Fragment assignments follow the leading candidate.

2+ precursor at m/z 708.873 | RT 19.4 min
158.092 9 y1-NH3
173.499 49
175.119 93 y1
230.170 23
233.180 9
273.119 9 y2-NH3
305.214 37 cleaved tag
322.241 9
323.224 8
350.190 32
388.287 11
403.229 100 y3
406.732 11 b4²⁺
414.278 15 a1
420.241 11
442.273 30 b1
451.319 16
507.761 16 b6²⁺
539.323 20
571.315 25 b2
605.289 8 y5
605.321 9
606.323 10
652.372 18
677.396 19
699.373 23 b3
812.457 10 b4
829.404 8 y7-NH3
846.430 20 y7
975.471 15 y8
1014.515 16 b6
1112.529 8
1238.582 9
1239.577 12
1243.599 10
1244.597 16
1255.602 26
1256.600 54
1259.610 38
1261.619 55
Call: [TMTpro]-HEQISDLDR
Confidence: secure
Not ruled out: none
Modified residues: a TMTpro tag on the N-terminus
Formula: C53[13C]7H98N16[15N]2O21
Calculated monoisotopic mass: 1415.7329 Da
Backbone bonds with an ion: 6 of 8
Protein: Tripeptidyl-peptidase 2 (Tpp2, Q64560)
Protein positions: 894-902
Taxon: Rattus norvegicus

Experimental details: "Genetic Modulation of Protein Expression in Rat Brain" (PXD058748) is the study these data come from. Origin (species): Rattus norvegicus. Experimental condition: material: whole brain. The proteins were cleaved with trypsin. Spectra from Orbitrap Fusion, fragmentation method HCD.